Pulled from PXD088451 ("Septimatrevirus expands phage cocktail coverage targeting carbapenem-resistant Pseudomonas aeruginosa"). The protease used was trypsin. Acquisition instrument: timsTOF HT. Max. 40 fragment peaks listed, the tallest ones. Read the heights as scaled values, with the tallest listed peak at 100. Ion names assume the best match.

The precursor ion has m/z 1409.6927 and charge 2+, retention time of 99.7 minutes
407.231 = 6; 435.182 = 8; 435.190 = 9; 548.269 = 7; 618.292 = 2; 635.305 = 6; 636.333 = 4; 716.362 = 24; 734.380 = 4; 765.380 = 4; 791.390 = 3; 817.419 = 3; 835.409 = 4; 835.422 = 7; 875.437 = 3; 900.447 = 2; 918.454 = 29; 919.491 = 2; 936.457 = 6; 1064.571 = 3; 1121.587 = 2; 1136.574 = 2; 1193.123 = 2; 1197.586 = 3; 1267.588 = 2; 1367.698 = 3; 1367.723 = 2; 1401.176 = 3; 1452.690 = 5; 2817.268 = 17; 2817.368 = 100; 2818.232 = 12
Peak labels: {"407.231": "y3", "636.333": "y5", "765.380": "y6", "1452.690": "y12", "435.190": "b3", "548.269": "b4", "635.305": "b5", "734.380": "b6", "835.422": "b7", "936.457": "b8", "716.362": "b6-H2O", "817.419": "b7-H2O", "918.454": "b8-H2O", "1401.176": "p-NH3²⁺"}
Peptide call: [+57.0215]-VDYLSVTTPYGISVSDWIEQTYPK, low